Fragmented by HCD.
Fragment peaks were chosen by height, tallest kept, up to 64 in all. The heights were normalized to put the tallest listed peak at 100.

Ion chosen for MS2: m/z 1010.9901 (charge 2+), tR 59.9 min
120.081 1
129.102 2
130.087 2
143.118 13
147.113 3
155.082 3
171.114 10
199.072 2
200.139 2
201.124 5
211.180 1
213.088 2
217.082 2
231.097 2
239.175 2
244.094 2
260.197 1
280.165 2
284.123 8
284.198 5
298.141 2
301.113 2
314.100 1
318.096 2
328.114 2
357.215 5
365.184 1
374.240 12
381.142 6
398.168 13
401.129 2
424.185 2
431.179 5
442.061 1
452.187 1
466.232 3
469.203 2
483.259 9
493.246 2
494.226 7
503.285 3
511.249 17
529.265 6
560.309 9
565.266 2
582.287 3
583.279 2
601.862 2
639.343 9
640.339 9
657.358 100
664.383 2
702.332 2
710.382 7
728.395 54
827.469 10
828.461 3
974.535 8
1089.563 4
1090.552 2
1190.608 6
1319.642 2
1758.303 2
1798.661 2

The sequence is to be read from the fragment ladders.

Precursor (2+) at m/z 1010.9901: neutral mass 2019.966 Da.

y series | from C-terminus | start H2O + H+ (19.018):
y1 147.113: +128.095 = K
y2 260.197: +113.084 = L/I
y3 374.240: +114.043 = N
y4 503.285: +129.045 = E
y5 560.309: +57.024 = G
y6 657.358: +97.049 = P
y7 728.395: +71.037 = A
y8 827.469: +99.074 = V
y9 974.535: +147.066 = F
y10 1089.563: +115.028 = D
y11 1190.608: +101.045 = T
y12 1319.642: +129.034 = E
How far from the last y ion to MH+? 701.33 = residues not identified by this step

The b ions, taken from the N-terminus, build up from a proton (1.007):
b2 171.114: +170.107 = possibly A + V, or G + L/I
b3 284.198: +113.084 = L/I
b? 702.332: +418.134 = residues not identified by this step

Partial sequence: [170.107]L[418.134]ETDFVAPGENLK. L stands for leucine or isoleucine, which have the same mass.

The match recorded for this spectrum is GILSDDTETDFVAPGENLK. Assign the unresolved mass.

The gap of 170.107 is GI, calculated 170.106.
The gap of 418.134 is SDDT, calculated 418.134.
Whole peptide: calculated 2019.964 Da, measured 2019.966.

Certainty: 99%
Matched peaks: 147.113 y1, 260.197 y2, 374.240 y3, 503.285 y4, 560.309 y5, 657.358 y6, 728.395 y7, 827.469 y8, 974.535 y9, 1089.563 y10, 1190.608 y11, 1319.642 y12, 171.114 b2, 284.198 b3, 702.332 b7, 129.102 y1-18, 130.087 y1-17, 357.215 y3-17, 639.343 y6-18, 640.339 y6-17, 710.382 y7-18, 583.279 b6-18, 143.118 a2, 155.082 int PG, 199.072 int DT-18, 201.124 int LS, 213.088 int TE-18, 217.082 int DT, 231.097 int TE, 244.094 int EN, 284.123 int PGE, 301.113 int GEN, 318.096 int SDD, 398.168 int PGEN, 431.179 int LSDD, 511.249 int PGENL, 120.081 Imm-F